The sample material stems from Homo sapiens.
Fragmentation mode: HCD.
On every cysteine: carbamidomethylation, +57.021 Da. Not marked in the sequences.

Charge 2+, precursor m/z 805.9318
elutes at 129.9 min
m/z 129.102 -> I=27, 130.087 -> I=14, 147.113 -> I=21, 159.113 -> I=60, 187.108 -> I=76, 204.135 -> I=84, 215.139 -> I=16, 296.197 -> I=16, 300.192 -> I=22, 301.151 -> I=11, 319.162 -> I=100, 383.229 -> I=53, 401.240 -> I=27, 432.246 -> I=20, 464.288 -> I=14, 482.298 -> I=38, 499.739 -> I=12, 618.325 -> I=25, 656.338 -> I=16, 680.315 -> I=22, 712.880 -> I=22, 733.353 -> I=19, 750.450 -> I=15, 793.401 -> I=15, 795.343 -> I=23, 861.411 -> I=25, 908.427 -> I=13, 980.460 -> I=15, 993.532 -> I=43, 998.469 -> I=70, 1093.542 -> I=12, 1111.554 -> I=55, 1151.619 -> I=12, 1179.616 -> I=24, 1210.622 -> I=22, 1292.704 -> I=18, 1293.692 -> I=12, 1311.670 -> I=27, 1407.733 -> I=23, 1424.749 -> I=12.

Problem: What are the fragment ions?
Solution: 147.11 [y1]; 204.14 [y2]; 319.16 [y3]; 432.25 [y4]; 618.33 [y5]; 733.35 [y6]; 861.41 [y7]; 998.47 [y8]; 499.74 [y8++]; 1111.55 [y9]; 1210.62 [y10]; 1311.67 [y11]; 656.34 [y11++]; 1424.75 [y12]; 712.88 [y12++]; 187.11 [b2]; 300.19 [b3]; 401.24 [b4]; 750.45 [b7]; 993.53 [b9]; 1179.62 [b10]; 1292.70 [b11]; 1407.73 [b12]; 129.10 [y1-H2O]; 130.09 [y1-NH3]; 301.15 [y3-H2O]; 980.46 [y8-H2O]; 1093.54 [y9-H2O]; 383.23 [b4-H2O]; 482.30 [b5-H2O]; 159.11 [a2]; 1151.62 [a10]; 215.14 [int(LT)]

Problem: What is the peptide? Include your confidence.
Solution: SVLTVLHQDWLN(deam)GK
Reliability: 99%

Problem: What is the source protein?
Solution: Immunoglobulin gamma-1 heavy chain (P0DOX5), residues 306 to 319 (other genes whose proteins hold it: 3).